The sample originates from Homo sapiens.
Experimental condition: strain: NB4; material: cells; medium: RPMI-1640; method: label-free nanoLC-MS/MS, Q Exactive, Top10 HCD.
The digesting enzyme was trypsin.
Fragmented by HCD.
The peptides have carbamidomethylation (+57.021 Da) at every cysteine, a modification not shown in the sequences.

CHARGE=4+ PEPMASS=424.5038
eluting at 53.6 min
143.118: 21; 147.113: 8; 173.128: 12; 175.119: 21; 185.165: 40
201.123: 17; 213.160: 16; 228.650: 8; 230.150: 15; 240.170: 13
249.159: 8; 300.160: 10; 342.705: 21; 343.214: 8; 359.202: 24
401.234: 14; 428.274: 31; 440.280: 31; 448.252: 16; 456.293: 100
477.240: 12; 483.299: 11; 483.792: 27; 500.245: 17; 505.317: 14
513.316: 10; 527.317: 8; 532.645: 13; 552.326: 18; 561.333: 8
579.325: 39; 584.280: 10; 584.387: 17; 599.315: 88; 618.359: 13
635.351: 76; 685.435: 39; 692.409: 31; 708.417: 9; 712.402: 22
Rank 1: VLRDN(deam)IQGITKPAIR (confidence 99%)
Chemical formula: C74H131N23O22
Precursor error: +1.3 ppm
Share of listed intensity explained: 52%
Protein match: Histone H4 (H4C1, P62805)
Location: 22-36
Residues the ladder does not order: R3-N5, G8-I9, P12-I14
Labelled peaks:
y4: 456.293
b5: 599.315
a2: 185.165
y6: 685.435
y8++: 428.274
y9-NH3++: 483.792
b6: 712.402
y1: 175.119
internal LRDN(deam): 500.245
y5: 584.387
b2: 213.160
internal TK: 230.150
y14+++: 532.645
y9-H2O++: 483.299
b5++: 300.160
y4++: 228.650